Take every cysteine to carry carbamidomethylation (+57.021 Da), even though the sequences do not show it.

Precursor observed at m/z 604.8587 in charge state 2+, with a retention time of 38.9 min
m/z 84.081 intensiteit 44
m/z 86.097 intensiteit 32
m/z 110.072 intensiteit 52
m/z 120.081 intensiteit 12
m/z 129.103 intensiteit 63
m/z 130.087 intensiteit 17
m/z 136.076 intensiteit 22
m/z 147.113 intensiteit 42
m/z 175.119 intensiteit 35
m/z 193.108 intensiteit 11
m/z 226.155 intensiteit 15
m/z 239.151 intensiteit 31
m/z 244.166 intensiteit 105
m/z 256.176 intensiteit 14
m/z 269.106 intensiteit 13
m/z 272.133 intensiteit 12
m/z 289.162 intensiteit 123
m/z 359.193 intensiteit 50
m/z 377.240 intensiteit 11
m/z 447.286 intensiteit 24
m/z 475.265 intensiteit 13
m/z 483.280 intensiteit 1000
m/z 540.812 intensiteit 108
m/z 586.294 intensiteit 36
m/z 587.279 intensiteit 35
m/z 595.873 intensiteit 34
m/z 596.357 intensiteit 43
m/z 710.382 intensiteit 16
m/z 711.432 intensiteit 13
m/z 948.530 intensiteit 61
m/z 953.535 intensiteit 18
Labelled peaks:
147.113  y1
244.166  y2
359.193  y3
953.535  y8
256.176  b2
377.240  b6^2
483.280  b8^2
129.103  y1-H2O
130.087  y1-NH3
226.155  y2-H2O
239.151  b2-NH3
948.530  b8-NH3
84.081  immonium K-NH3
86.097  immonium L/I
First choice: VREIVRPDPK
Estimated confidence: 99%
Modified residues: none | Formula: C53H93N17O15 | Theoretical neutral mass: 1207.7037 Da | Mass error: -0.7 ppm | Cleavages seen: 5 of 9 | Neutral mass: 1207.703 Da | Order not fixed by the main ion series: V1-R2, E3-R6

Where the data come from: Taxonomy: Homo sapiens. Recorded for this sample: material: high-grade serous ovarian tumour tissue; clinical group: high-grade serous ovarian cancer. Peptides were generated by digestion with trypsin. Frag. method: HCD.